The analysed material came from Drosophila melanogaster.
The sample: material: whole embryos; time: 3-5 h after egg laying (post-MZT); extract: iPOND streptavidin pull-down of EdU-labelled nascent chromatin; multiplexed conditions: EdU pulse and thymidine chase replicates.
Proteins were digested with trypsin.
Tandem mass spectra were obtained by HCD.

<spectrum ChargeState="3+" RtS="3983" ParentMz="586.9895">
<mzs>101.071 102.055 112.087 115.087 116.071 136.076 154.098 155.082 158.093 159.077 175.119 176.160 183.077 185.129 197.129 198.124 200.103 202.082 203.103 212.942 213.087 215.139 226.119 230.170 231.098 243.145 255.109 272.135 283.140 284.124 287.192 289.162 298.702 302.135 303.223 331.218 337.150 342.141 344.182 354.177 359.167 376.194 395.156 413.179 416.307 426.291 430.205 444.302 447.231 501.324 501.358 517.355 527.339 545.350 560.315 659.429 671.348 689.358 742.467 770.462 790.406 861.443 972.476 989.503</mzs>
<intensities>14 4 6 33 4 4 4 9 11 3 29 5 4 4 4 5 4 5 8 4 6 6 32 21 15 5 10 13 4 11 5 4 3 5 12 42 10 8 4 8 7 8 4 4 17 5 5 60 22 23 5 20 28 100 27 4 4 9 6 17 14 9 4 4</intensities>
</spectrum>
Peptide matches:
1. [TMT6plex]-TLTPQQATEIASNR: 99%
Calculated mass: 1757.9475 Da; Precursor mass error: -0.5 ppm; Explained intensity: 81%; Cleavages seen: 12 of 13; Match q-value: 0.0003; Cleavage: one end was not made by the enzyme; Residues the ladder does not order: P4-Q5
Peak assignments: {"101.07": "imm. Q", "102.06": "imm. E", "112.09": "imm. R-NH3", "158.09": "y1-NH3", "159.08": "internal AS", "175.12": "y1", "185.13": "internal IA", "197.13": "internal LT-H2O", "198.12": "internal PQ-CO", "200.10": "internal QA", "202.08": "internal SN", "203.10": "internal TE-CO", "213.09": "internal TE-H2O", "215.14": "internal LT", "226.12": "internal PQ", "230.17": "intact tag", "231.10": "internal TE", "272.14": "y2-NH3", "284.12": "internal ATE-H2O", "289.16": "y2", "302.14": "internal ATE", "303.22": "a1", "331.22": "b1", "344.18": "internal TEI", "354.18": "internal PQQ", "359.17": "y3-NH3", "376.19": "y3", "416.31": "a2", "426.29": "b2-H2O", "430.21": "y4-NH3", "444.30": "b2", "447.23": "y4", "517.36": "a3", "527.34": "b3-H2O", "545.35": "b3", "560.32": "y5", "671.35": "y6-H2O", "689.36": "y6", "742.47": "a5", "770.46": "b5", "790.41": "y7", "861.44": "y8", "972.48": "y9-NH3", "989.50": "y9"}